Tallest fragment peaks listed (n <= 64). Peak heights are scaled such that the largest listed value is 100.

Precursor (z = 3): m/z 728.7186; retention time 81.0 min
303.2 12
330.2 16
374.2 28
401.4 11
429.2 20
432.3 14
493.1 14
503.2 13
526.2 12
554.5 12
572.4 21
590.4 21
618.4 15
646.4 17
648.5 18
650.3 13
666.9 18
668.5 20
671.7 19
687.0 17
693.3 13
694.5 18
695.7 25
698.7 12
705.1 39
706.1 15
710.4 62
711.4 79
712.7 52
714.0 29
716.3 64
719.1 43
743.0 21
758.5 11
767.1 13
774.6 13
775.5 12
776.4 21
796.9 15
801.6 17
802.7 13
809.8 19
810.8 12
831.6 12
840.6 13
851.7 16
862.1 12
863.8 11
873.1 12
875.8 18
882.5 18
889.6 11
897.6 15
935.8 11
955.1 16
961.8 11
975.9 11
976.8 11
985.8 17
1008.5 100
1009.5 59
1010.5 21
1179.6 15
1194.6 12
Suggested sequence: [Carbamidomethyl]-NLAGKTPTDLVQLWQADTR (25%) / NLAGK[Carbamidomethyl]TPTDLVQLWQADTR (5%) / something else (70%)
Neutral mass: 2183.134 Da
Fragment assignments under the best match:
- y5+, 590.4
- b12++, 648.5
- b13++, 705.1
- a7+, 711.4
- y6+, 776.4
- b8+, 840.6
- b15++, 862.1
- y7+, 889.6
- b16++, 897.6
- b17++, 955.1

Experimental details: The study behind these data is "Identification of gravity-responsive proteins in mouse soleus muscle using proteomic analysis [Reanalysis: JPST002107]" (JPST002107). Organism(s): Mus musculus. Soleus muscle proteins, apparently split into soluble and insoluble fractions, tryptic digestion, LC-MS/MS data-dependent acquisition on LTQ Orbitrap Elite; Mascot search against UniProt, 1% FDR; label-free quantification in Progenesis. Enzymatic digestion was performed using trypsin. Spectra from LTQ Orbitrap Elite. Fragment m/z values are accurate only to about 0.5.